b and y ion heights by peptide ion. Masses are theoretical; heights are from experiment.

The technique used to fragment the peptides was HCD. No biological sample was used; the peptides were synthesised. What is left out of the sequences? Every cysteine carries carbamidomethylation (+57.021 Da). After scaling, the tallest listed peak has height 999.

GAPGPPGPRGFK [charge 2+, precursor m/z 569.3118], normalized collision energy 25
283.140 20 b4
428.245 110 y8²⁺
456.756 20 y9²⁺
505.283 999 y10²⁺
758.431 30 y7
855.484 40 y8
912.505 30 y9
1009.558 10 y10

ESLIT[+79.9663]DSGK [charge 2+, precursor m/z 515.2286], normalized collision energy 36
147.113 370 y1
204.134 340 y2
217.082 230 b2
291.166 999 y3
330.166 60 b3
350.649 70 y6²⁺
406.193 410 y4
407.191 90 y7²⁺
587.207 120 y5
700.291 70 y6
813.375 60 y7

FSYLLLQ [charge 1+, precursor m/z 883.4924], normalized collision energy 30
147.076 465 y1
235.108 137 b2
260.160 438 y2
373.245 110 y3
398.171 999 b3
486.329 55 y4
511.255 630 b4
624.339 260 b5

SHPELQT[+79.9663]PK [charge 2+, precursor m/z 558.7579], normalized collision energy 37
147.113 80 y1
225.098 999 b2
226.100 70 b4²⁺
244.166 140 y2
425.180 20 y3
446.712 30 y7²⁺
564.278 20 b5
666.322 50 y5
892.418 320 y7

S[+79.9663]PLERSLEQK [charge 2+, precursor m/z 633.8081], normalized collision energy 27
147.113 110 y1
275.171 170 y2
378.142 20 b3
404.214 30 y3
445.241 10 y7²⁺
501.783 230 y8²⁺
550.309 999 y9²⁺
560.755 10 b9²⁺
604.330 20 y5
760.431 60 y6
889.474 150 y7
992.445 120 b8
1002.558 30 y8
1120.503 70 b9

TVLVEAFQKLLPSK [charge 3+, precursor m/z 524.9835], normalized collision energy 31
147.113 50 y1
201.123 509 b2
234.145 50 y2
314.207 70 b3
331.198 500 y3
444.282 90 y4
480.797 40 y8²⁺
516.316 130 y9²⁺
557.366 40 y5
580.837 360 y10²⁺
621.876 20 b11²⁺
630.372 450 y11²⁺
685.461 70 y6
686.914 999 y12²⁺
736.448 40 y13²⁺
813.519 80 y7
960.588 110 y8
1031.625 110 y9
1160.667 170 y10

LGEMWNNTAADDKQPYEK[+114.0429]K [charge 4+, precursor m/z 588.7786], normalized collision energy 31
147.113 120 y1
171.113 230 b2
300.155 350 b3
389.251 240 y2
389.708 140 y5²⁺
431.196 140 b4
517.785 80 y7²⁺
518.293 180 y3
575.299 270 y8²⁺
617.275 90 b5
632.812 320 y9²⁺
668.331 819 y10²⁺
681.357 70 y4
703.849 989 y11²⁺
731.318 120 b6
754.373 250 y12²⁺
778.409 999 y5
845.361 80 b7
868.416 60 y14²⁺
906.468 90 y6
946.409 40 b8
961.456 50 y15²⁺

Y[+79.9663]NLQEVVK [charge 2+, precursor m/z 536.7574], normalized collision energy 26
147.113 529 y1
246.181 410 y2
345.250 190 y3
358.080 859 b2
358.221 40 y6²⁺
415.243 30 y7²⁺
471.164 380 b3
474.292 440 y4
599.223 50 b4
602.351 679 y5
715.435 999 y6
728.265 80 b5
827.333 90 b6
829.478 170 y7
926.402 50 b7

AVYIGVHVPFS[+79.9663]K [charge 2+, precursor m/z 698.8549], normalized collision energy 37
147.113 390 y1
171.113 879 b2
334.176 999 b3
504.282 110 b5
542.303 270 b10²⁺
558.232 230 y4
603.350 140 b6
740.409 310 b7
839.477 200 b8

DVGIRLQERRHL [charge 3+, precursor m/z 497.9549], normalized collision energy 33
132.102 500 y1
215.103 500 b2
269.161 500 y2
291.185 999 y4²⁺
612.352 749 b10²⁺
639.381 250 y10²⁺

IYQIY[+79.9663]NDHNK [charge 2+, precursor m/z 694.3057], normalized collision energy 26
147.113 50 y1
261.156 150 y2
277.155 440 b2
398.215 170 y3
405.213 729 b3
492.203 40 y7²⁺
513.242 60 y4
518.297 80 b4
556.232 689 y8²⁺
621.253 10 b9²⁺
627.284 150 y5
637.764 999 y9²⁺
761.327 40 b5
870.314 749 y6
875.370 10 b6
983.398 919 y7
990.397 30 b7
1111.457 250 y8
1127.456 70 b8
1241.499 40 b9
1274.520 70 y9

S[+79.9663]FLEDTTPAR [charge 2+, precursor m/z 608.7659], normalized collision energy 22
315.074 150 b2
343.209 340 y3
428.158 340 b3
451.733 120 y8²⁺
545.304 220 y5
557.201 80 b4
660.331 549 y6
789.374 999 y7
902.458 220 y8

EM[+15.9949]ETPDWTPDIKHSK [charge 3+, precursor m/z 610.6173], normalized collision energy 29
147.113 70 y1
234.145 90 y2
277.085 90 b2
306.695 60 y5²⁺
364.208 10 y6²⁺
371.204 160 y3
406.128 30 b3
412.735 440 y7²⁺
463.259 120 y8²⁺
499.299 90 y4
507.176 80 b4
556.298 80 y9²⁺
612.383 150 y5
613.812 80 y10²⁺
662.338 999 y11²⁺
712.862 180 y12²⁺
719.255 60 b6
727.410 70 y6
777.383 110 y13²⁺
824.462 869 y7
905.335 40 b7
925.510 120 y8
1006.382 10 b8
1111.589 70 y9
1226.616 40 y10
1323.669 20 y11

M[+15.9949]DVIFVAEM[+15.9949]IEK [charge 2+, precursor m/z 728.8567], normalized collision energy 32
147.113 40 y1
263.070 500 b2
276.155 40 y2
362.138 999 b3
389.239 40 y3
475.222 70 b4
536.275 70 y4
622.291 30 b5
665.317 60 y5
736.355 170 y6
835.423 150 y7
982.491 290 y8
1095.575 190 y9
1194.644 30 y10